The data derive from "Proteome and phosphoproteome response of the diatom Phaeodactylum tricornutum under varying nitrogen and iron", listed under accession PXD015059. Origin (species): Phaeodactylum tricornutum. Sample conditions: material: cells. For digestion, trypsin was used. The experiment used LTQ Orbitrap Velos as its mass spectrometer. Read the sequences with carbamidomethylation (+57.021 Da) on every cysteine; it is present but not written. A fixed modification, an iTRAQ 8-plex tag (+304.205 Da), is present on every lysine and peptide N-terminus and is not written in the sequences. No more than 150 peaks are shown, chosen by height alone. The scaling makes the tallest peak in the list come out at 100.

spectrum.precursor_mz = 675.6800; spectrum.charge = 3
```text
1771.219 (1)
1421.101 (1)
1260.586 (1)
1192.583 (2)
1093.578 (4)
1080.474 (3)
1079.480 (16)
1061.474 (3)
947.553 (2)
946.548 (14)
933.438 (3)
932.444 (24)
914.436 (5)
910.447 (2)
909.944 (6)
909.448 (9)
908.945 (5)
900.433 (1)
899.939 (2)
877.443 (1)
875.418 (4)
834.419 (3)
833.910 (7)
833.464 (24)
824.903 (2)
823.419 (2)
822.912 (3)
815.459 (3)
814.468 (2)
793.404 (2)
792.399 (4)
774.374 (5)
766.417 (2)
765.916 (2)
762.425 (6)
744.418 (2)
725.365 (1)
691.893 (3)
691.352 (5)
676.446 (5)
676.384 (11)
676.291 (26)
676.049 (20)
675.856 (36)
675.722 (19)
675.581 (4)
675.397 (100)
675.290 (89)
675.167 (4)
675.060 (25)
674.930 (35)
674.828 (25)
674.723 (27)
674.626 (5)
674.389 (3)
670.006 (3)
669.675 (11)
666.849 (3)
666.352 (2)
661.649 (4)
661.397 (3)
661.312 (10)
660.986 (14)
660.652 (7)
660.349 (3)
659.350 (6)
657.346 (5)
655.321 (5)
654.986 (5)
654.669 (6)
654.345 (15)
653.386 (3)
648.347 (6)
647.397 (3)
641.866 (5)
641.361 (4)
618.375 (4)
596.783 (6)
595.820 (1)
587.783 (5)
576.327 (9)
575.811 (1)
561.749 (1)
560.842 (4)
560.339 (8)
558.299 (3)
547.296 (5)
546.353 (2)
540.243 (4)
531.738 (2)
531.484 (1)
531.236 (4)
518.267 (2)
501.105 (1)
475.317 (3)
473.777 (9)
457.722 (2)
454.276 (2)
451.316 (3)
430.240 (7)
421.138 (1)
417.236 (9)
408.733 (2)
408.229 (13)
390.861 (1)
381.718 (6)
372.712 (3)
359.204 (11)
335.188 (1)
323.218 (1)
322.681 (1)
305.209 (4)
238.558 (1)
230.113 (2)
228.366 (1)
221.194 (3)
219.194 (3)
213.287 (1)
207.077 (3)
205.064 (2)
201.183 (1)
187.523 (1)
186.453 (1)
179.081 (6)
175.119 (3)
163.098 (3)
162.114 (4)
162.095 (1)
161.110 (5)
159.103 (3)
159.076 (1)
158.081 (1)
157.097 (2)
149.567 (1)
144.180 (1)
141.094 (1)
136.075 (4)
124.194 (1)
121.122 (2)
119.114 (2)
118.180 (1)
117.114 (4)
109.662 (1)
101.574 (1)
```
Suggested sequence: AVADTALM[+15.9949]GTDTQAPSR [99%]
Chemical formula: C76[13C]7H141N24[15N]O31S
Monoisotopic mass: 2024.0151 Da
Intensity explained: 22%
Backbone bonds with an ion: 13 of 16
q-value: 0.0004
Organism: Phaeodactylum tricornutum
Observed mass: 2024.018 Da
Residues the ladder does not order: A1-V2, D4-T5, P15-S16
Peak assignments:
ion	m/z
y1	175.119
y3	359.204
y4	430.240
y5	558.299
y6	659.350
y7	774.374
y8	875.418
y9	932.444
y10	1079.480
y10^2	540.243
y11^2	596.783
b2	475.317
b3	546.353
b5	762.425
b6	833.464
b7	946.548
b8	1093.578
y9-H2O	914.436
y9-H2O^2	457.722
y10-H2O	1061.474
y10-H2O^2	531.236
y11-H2O^2	587.783
b5-H2O	744.418
b6-H2O	815.459
precursor-CH4SO^3	654.345
precursor-H2O^3	669.675
int(M[+15.9949]GTD)	421.138
tag reporter	117.114
tag reporter	119.114
tag reporter	121.122
y10-H2O^2 isotope	531.738
y6 isotope	660.349
precursor-H2O^3 isotope	670.006
b7 isotope	947.553
y10 isotope	1080.474